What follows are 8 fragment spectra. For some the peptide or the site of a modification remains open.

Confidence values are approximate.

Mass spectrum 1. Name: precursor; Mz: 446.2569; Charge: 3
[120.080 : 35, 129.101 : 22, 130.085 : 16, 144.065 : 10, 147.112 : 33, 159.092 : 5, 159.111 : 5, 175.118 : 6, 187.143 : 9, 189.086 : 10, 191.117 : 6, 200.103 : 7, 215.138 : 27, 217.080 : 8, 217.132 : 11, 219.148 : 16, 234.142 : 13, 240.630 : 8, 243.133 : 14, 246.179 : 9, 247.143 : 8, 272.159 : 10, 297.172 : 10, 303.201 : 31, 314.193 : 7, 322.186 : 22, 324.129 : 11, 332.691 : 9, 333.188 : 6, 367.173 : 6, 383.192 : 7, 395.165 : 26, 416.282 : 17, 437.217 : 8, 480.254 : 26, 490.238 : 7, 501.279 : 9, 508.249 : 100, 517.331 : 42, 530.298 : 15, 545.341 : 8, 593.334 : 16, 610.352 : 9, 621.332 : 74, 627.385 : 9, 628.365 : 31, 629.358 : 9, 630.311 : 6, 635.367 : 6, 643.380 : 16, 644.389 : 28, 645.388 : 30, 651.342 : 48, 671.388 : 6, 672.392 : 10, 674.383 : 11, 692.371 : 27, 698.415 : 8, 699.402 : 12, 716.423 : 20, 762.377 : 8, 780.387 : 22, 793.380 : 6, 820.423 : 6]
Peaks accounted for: y1 +K 147.112 | y2 +V 246.179 | y3 +G 303.201 | y4 +L 416.282 | y5 +T 517.331 | y6 +Q 645.388 | y7 +A 716.423 | b2 +[Carbamidomethyl]-EH 324.129 | b3 +A 395.165 | b4 +L 508.249 | b5 +L 621.332 | b6 +A 692.371 | b7 +Q 820.423 | y1-H2O 129.101 | y1-NH3 130.085 | y6-NH3 628.365 | y6-H2O^2 314.193 | y7-H2O 698.415 | y7-NH3 699.402 | b4-H2O 490.238 | a3 367.173 | a4 480.254 | a5 593.334 | TL-CO internal 187.143 | AQ internal 200.103 | TL internal 215.138 | TLG internal 272.159 | HAL internal 322.186
Leading candidate: [Carbamidomethyl]-EHALLAQTLGVK [speculative, 35%] / EH[Carbamidomethyl]ALLAQTLGVK [speculative, 20%] / E[Carbamidomethyl]HALLAQTLGVK [speculative, 20%]

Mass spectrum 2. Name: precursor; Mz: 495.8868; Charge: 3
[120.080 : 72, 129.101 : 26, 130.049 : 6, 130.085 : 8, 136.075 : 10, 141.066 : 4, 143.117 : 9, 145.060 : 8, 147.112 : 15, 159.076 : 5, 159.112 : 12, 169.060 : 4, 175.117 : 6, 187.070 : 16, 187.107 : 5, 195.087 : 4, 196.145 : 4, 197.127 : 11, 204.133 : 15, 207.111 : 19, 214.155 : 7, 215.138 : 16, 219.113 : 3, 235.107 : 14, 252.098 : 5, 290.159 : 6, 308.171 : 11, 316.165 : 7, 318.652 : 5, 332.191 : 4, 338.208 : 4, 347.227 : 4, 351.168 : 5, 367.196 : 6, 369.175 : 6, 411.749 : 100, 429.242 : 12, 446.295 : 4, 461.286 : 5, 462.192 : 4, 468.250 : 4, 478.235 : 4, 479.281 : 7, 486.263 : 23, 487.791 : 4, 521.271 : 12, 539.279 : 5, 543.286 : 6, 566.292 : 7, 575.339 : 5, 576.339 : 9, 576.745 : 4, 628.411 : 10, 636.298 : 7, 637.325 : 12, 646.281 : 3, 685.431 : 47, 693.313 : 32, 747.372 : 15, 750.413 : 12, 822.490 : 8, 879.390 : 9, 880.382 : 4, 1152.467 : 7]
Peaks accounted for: y1 +K 147.112 | y2 +G 204.133 | y3 +Y 367.196 | y4 +T 468.250 | y5 +A 539.279 | y6 +D[Dehydrated] 636.298 | y6^2 318.652 | y7 +G 693.313 | y9 +GE 879.390 | y12 +SGE 1152.467 | y12^2 576.745 | b2 +FS 235.107 | b5 +VSG 478.235 | y1-H2O 129.101 | y1-NH3 130.085 | y2-NH3 187.107 | y5-H2O 521.271 | b3-H2O 316.165 | b7-H2O 646.281 | a2 207.111 | imm F 120.080 | imm Y 136.075
Leading candidate: FSVSGEGEGD[Dehydrated]ATYGK [fair, 80%] / FSVSGEGEGDAT[Dehydrated]YGK [speculative, 5%]

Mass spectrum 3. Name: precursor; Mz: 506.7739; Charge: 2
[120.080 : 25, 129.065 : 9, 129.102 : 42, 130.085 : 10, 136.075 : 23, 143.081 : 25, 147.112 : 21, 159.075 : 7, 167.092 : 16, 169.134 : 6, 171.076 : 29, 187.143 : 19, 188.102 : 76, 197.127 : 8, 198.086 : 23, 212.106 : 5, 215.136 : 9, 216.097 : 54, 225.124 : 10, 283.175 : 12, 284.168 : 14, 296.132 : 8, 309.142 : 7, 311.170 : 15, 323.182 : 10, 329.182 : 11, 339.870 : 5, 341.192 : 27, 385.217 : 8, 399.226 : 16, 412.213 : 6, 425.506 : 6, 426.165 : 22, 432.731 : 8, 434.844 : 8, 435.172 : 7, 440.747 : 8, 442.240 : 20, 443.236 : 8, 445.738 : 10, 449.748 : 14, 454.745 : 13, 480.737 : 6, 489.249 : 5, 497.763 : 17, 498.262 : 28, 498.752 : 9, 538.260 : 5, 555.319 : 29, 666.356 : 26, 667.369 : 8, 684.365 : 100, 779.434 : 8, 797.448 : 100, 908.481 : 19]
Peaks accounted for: y1 +K 147.112 | y2 +H[Carbamidomethyl] 341.192 | y3 +T 442.240 | y4 +I 555.319 | y5 +E 684.365 | y6 +L 797.448 | y6^2 399.226 | y7^2 +T 449.748 | b2 +NT 216.097 | b3 +L 329.182 | y1-H2O 129.102 | y1-NH3 130.085 | y2-H2O 323.182 | y5-H2O 666.356 | y6-H2O 779.434 | y7-H2O^2 440.747 | b2-H2O 198.086 | b3-H2O 311.170 | a2 188.102 | precursor-H2O^2 497.763 | precursor-NH3^2 498.262 | TH[Carbamidomethyl] internal 296.132 | EITH[Carbamidomethyl] internal 538.260
Leading candidate: NTLEITH[Carbamidomethyl]K [fair, 75%]

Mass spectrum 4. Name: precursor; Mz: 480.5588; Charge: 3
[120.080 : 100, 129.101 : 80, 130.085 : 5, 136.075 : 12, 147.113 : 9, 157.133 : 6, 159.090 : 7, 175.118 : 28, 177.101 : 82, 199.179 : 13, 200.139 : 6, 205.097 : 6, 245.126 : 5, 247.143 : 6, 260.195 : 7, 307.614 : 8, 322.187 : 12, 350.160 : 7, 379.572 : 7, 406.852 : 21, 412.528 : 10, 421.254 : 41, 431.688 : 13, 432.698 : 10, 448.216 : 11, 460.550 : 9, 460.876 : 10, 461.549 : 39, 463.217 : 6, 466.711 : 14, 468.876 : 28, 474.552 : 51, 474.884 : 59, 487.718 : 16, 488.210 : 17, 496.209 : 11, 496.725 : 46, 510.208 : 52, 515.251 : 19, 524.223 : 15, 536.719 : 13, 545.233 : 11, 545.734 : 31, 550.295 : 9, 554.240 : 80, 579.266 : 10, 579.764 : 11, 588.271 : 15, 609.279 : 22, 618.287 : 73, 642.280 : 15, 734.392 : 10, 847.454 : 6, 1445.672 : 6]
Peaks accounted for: y1 +R 175.118 | y2 +F 322.187 | y3 +V 421.254 | y6^2 +IYE[Cation:Ca] 432.698 | y7^2 +Q 496.725 | y8^2 +D 554.240 | y9^2 +K 618.287 | y9^3 412.528 | y10^3 +F 461.549 | b2 +GF 205.097 | b4 +KD 448.216 | b8^2 510.208 | y7-H2O^2 487.718 | y7-NH3^2 488.210 | y8-H2O^2 545.233 | y9-H2O^2 609.279 | a2 177.101 | precursor-H2O^3 474.552 | precursor-NH3^3 474.884 | VF internal 247.143 | imm F 120.080 | imm Y 136.075
Leading candidate: GFKDQIYEVFR with a calcium ion in place of two protons (+37.947 Da); the site is not settled [good, 90%]

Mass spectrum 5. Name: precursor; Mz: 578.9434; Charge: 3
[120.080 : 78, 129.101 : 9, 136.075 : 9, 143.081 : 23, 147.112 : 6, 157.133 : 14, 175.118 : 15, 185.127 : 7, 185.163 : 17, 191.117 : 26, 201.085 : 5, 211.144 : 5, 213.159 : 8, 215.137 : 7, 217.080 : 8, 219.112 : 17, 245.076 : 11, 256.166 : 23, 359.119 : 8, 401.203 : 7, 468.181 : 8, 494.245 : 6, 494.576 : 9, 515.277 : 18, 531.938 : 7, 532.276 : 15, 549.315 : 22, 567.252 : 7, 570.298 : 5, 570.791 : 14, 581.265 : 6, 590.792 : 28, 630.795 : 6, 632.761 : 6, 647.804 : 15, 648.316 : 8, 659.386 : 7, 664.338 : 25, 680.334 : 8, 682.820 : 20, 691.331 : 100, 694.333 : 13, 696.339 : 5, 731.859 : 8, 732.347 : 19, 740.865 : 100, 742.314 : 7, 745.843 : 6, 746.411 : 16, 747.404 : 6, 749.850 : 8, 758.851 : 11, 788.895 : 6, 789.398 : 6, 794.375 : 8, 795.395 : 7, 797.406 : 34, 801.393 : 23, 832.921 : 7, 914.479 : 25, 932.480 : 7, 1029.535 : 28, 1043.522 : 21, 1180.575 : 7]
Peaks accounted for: y1 +R 175.118 | y5 659.386 | y6 +S 746.411 | y7 +W 932.480 | y8 +P 1029.535 | y8^2 515.277 | y11^2 +N[Deamidated]DQ 694.333 | y12^2 +E 758.851 | y13^2 +A 794.375 | b2 +FA 219.112 | y7-H2O 914.479 | y9-H2O^2 570.298 | y9-NH3^2 570.791 | y12-H2O^2 749.850 | a2 191.117 | N[Deamidated]DQ internal 359.119 | imm F 120.080
Leading candidate: FAEN[Deamidated]DQPWSENIKR [good, 85%] / FAENDQ[Deamidated]PWSENIKR [speculative, 15%]

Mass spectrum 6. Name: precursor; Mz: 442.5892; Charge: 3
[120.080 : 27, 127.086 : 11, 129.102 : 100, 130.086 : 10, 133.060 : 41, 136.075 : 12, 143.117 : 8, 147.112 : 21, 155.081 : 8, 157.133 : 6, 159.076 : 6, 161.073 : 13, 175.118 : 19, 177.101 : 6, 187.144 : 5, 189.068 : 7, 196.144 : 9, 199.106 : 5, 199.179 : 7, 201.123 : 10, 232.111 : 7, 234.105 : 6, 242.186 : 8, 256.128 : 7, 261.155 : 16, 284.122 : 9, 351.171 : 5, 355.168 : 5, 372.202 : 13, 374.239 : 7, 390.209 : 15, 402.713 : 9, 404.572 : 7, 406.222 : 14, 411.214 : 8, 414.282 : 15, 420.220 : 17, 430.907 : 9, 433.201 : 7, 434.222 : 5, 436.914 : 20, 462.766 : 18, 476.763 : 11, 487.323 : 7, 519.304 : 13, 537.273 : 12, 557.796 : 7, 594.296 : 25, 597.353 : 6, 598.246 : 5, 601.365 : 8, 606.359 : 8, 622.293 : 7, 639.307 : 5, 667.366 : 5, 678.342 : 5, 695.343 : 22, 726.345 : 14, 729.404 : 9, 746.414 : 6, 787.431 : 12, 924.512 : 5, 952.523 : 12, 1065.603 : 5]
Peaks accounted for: y1 +K 147.112 | y2 +N 261.155 | y3 +I 374.239 | y4 +I 487.323 | y5 +N 601.365 | b7^2 420.220 | b8 +I 952.523 | b8^2 476.763 | b9 +I 1065.603 | y1-H2O 129.102 | y1-NH3 130.086 | b5-H2O 594.296 | b7-H2O^2 411.214 | a2 199.106 | precursor-NH3^3 436.914
Leading candidate: Q[Deamidated]PQTRLNIINK [tentative, 40%] / QPQTRLN[Deamidated]IINK [speculative, 30%] / QPQ[Deamidated]TRLNIINK [speculative, 25%]

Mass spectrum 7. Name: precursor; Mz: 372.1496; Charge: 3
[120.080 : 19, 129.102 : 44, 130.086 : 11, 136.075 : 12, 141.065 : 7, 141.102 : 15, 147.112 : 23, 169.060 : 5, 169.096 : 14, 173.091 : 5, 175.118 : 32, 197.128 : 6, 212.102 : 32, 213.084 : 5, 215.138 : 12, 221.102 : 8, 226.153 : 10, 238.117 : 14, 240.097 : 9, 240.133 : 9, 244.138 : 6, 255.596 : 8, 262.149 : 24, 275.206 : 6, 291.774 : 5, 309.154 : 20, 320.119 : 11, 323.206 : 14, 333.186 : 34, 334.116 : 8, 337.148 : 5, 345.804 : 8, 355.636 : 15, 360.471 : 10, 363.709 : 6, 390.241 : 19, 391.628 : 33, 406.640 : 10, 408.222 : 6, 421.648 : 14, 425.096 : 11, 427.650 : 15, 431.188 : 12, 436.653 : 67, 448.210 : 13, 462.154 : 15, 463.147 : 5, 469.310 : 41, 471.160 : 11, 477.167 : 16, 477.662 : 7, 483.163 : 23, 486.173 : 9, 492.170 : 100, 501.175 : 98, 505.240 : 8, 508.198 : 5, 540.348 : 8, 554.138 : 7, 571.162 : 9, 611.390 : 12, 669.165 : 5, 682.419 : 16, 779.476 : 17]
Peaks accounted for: y1 +R 175.118 | y2 +S 262.149 | y3 +A 333.186 | y4 +D 448.210 | y8^2 436.653 | y9^2 +E 501.175 | y2-H2O 244.138 | y4-NH3 431.188 | y8-H2O^2 427.650 | y9-H2O^2 492.170 | a2 215.138 | EGAE[Cation:Ca] internal 425.096
Leading candidate: IEGAEEDASR, carrying a calcium ion in place of two protons (+37.947 Da) at an undetermined site [good, 90%]

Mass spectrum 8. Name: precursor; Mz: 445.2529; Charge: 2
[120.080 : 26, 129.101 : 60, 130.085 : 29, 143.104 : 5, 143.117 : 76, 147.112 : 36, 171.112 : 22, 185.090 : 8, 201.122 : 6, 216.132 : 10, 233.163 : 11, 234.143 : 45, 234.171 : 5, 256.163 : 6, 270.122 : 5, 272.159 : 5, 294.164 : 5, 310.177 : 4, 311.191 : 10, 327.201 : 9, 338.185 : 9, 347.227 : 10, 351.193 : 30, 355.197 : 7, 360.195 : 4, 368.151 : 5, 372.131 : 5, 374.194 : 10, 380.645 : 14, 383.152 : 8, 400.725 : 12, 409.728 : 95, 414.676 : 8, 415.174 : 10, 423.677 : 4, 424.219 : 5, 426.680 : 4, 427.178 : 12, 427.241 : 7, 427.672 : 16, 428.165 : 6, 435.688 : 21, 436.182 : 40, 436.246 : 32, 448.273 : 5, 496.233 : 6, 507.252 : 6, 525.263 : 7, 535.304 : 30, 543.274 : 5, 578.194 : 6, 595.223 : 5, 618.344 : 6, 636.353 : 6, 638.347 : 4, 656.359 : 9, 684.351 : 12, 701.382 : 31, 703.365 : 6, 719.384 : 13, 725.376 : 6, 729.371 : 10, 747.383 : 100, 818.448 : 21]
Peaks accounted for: y1 +K 147.112 | y2 +S 234.143 | y3 +L 347.227 | y4 +T 448.273 | y5 +S 535.304 | y6 +T[Dehydrated] 618.344 | y7 +T 719.384 | y7^2 360.195 | y8 +V 818.448 | y8^2 409.728 | b2 +AV 171.112 | b3 +T 272.159 | b4 +T[Dehydrated] 355.197 | b6 +ST 543.274 | b7 +L 656.359 | y1-H2O 129.101 | y1-NH3 130.085 | y2-H2O 216.132 | y7-H2O 701.382 | y7-H2O^2 351.193 | y8-H2O^2 400.725 | b5-H2O 424.219 | b6-H2O 525.263 | b7-H2O 638.347 | b8-H2O 725.376 | a2 143.117 | a4 327.201 | precursor-H2O^2 436.246 | TT[Dehydrated] internal 185.090 | VT internal 201.122
Leading candidate: AVTT[Dehydrated]STLSK [tentative, 45%] / AVT[Dehydrated]TSTLSK [tentative, 45%]

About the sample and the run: The sample was prepared from Caenorhabditis elegans. Recorded for this sample: material: embryos; treatment: heat stress (26 °C); extract: GFP-Trap immunoprecipitation. The digest was prepared with trypsin. Fragment spectra were generated by HCD and measured on Orbitrap Exploris 480.